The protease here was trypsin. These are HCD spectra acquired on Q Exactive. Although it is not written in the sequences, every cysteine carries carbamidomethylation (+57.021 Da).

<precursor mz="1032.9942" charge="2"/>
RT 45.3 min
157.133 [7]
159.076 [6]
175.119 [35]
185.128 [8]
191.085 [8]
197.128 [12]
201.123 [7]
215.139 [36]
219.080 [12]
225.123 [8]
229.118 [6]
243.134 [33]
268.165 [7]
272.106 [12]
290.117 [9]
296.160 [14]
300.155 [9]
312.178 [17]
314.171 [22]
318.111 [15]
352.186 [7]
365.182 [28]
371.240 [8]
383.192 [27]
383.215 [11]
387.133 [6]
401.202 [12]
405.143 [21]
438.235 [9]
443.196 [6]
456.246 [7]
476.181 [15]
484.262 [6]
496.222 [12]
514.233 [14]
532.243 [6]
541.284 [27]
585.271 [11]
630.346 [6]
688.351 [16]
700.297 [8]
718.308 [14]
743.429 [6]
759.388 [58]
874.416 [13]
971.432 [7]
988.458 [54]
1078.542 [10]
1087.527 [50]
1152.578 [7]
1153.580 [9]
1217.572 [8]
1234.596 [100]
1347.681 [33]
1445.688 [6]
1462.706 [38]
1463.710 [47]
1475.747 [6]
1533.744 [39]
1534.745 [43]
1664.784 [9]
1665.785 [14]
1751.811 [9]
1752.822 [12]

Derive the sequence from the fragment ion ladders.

With m/z 1032.9942 and charge 2+, the precursor has a neutral mass of 2063.974 Da.

y series, read from the C-terminus, beginning at water plus a proton (19.018):
y1 175.119: +156.101 = R
y2 312.178: +137.059 = H
y3 383.215: +71.037 = A
y4 484.262: +101.047 = T
y5 541.284: +57.022 = G
y6 688.351: +147.067 = F
y7 759.388: +71.037 = A
y8 874.416: +115.028 = D
y9 988.458: +114.042 = N
y10 1087.527: +99.069 = V
y11 1234.596: +147.069 = F
y12 1347.681: +113.085 = L/I
y13 1462.706: +115.025 = D
y14 1533.744: +71.038 = A
y15 1664.784: +131.040 = M
y16 1751.811: +87.027 = S
Spacing between the final y ion and MH+: 313.17 = unidentified residues

Take a proton (1.007) as the start and read the b series from the N-terminus:
b2 243.134: +242.127 = a gap that may be E + L/I, or K + N (this step gives no order)
b3 314.171: +71.037 = A
b4 401.202: +87.031 = S
b5 532.243: +131.041 = M
b ion 718.308: +186.065 = a gap that may be W, or A + D, or E + G (this step gives no order)

From these steps alone: [242.127]ASMADLFVNDAFGTAHR. Any L could be I.

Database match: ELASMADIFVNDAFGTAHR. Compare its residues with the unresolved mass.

- EL: calculated 242.127, observed 242.127
Calculated mass 2063.973 Da; observed 2063.974 Da.

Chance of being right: 0.99
Interpreted peaks: 175.119 y1; 312.178 y2; 383.215 y3; 484.262 y4; 541.284 y5; 688.351 y6; 759.388 y7; 874.416 y8; 988.458 y9; 1087.527 y10; 1234.596 y11; 1347.681 y12; 1462.706 y13; 1533.744 y14; 1664.784 y15; 1751.811 y16; 243.134 b2; 314.171 b3; 401.202 b4; 532.243 b5; 718.308 b7; 971.432 y9-NH3; 1217.572 y11-NH3; 1445.688 y13-NH3; 225.123 b2-H2O; 296.160 b3-H2O; 383.192 b4-H2O; 514.233 b5-H2O; 585.271 b6-H2O; 700.297 b7-H2O; 215.139 a2; 157.133 internal LA-CO; 159.076 internal AS; 185.128 internal LA; 191.085 internal SM-CO; 201.123 internal DI-CO; 219.080 internal SM; 229.118 internal DI; 272.106 internal ASM-H2O; 290.117 internal ASM; 300.155 internal ADI; 318.111 internal MAD; 405.143 internal SMAD; 1463.710 y13 isotope; 1534.745 y14 isotope; 1665.785 y15 isotope; 1752.822 y16 isotope